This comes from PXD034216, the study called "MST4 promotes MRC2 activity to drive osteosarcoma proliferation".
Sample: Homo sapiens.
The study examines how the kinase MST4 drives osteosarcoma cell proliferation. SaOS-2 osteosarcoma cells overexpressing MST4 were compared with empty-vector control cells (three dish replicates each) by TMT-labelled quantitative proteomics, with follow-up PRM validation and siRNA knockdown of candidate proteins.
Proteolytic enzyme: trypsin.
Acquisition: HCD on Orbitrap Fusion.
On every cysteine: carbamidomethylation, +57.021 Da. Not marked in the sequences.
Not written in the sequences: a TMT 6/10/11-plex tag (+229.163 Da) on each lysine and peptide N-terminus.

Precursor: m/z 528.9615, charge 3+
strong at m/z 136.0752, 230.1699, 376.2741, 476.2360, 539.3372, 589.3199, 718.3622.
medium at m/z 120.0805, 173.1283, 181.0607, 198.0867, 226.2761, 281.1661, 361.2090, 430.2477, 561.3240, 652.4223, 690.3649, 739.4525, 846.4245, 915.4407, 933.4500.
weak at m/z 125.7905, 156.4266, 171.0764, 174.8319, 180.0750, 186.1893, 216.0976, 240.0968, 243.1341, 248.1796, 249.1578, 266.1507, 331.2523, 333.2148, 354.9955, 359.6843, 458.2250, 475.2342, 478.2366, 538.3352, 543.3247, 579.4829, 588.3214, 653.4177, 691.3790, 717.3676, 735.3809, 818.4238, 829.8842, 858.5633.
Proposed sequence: MDIEQSLYK, secure, 99%
PTMs: only the fixed ones | Calculated mass: 1583.8635 Da | Error: -0.5 ppm | Bond coverage: 8 of 8 | Organism: Homo sapiens | Observed mass: 1583.863 Da | Stretches of unproven order: none
Fragment matches:
- y1, 376.2741
- y2, 539.3372
- y3, 652.4223
- y4, 739.4525
- b1, 361.2090
- b2, 476.2360
- b3, 589.3199
- b4, 718.3622
- b5, 846.4245
- b6, 933.4500
- b2-H2O, 458.2250
- b6-H2O, 915.4407
- a1, 333.2148
- a3, 561.3240
- a4, 690.3649
- a5, 818.4238
- int QS-H2O, 198.0867
- int QS, 216.0976
- int IE, 243.1341
- immonium Y, 136.0752
- intact tag, 230.1699